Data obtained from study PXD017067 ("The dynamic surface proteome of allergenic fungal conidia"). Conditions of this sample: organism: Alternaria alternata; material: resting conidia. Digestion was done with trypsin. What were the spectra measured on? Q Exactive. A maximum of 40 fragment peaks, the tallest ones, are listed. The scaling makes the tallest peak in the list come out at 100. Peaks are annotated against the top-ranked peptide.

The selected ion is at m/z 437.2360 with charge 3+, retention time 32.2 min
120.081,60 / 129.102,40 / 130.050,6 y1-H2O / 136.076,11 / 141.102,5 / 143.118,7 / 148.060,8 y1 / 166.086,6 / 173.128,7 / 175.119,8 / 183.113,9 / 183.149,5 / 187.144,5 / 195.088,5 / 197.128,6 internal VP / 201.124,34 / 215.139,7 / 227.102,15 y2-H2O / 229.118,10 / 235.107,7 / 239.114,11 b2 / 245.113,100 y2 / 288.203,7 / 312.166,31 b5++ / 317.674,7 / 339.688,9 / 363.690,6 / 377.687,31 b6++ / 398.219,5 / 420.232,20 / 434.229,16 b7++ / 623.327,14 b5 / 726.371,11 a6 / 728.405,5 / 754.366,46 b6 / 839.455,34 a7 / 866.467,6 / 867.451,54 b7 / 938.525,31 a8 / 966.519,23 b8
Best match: THLRDMIVVPE
Confidence in the match: 0.99
PTMs: none
Elemental formula: C57H96N16O17S
Calculated mass: 1308.6860 Da
Bond coverage: 7 of 10
Neutral mass: 1308.686 Da
Specificity: one end was not made by the enzyme